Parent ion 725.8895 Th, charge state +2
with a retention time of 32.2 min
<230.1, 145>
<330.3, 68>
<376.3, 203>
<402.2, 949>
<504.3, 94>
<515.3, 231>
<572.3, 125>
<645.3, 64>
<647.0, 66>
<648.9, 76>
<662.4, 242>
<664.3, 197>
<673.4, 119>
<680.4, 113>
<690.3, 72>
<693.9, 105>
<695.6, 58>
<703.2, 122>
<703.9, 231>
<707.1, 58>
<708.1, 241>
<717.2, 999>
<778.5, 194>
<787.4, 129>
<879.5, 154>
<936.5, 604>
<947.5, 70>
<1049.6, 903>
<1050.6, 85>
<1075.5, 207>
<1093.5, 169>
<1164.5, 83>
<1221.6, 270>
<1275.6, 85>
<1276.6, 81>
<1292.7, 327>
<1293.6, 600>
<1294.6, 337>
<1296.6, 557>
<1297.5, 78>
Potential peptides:
* [+229.1629]-GDIGTNC[+57.0215]QK[+229.1629]: almost certain
PTMs: a TMT 6/10/11-plex tag on the N-terminus, carbamidomethylation on C7 and a TMT 6/10/11-plex tag on K9
Chemical formula: C54[13C]8H105N15[15N]2O20S
Precursor mass error: -0.5 ppm
Intensity explained: 57%
Bonds covered: 8 of 8
Neutral mass: 1449.764 Da
Order not shown by the fragments: none
Labelled peaks:
<230.1, 145> none
<330.3, 68> none
<376.3, 203> y1
<402.2, 949> b2
<504.3, 94> y2
<515.3, 231> b3
<572.3, 125> b4
<645.3, 64> a5
<647.0, 66> none
<648.9, 76> none
<662.4, 242> none
<664.3, 197> y3
<673.4, 119> b5
<680.4, 113> none
<690.3, 72> none
<693.9, 105> none
<695.6, 58> none
<703.2, 122> none
<703.9, 231> none
<707.1, 58> none
<708.1, 241> none
<717.2, 999> precursor-H2O++
<778.5, 194> y4
<787.4, 129> b6
<879.5, 154> y5
<936.5, 604> y6
<947.5, 70> b7
<1049.6, 903> y7
<1050.6, 85> y7 isotope
<1075.5, 207> b8
<1093.5, 169> none
<1164.5, 83> y8
<1221.6, 270> none
<1275.6, 85> none
<1276.6, 81> none
<1292.7, 327> none
<1293.6, 600> none
<1294.6, 337> none
<1296.6, 557> none
<1297.5, 78> none

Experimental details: Species: Homo sapiens. Sample details: fraction: 18. Enzyme used for proteolysis: trypsin. Precursors were fragmented using CID; instrument: Orbitrap Fusion Lumos. Fragment masses are of low resolution, good to about 0.5 m/z.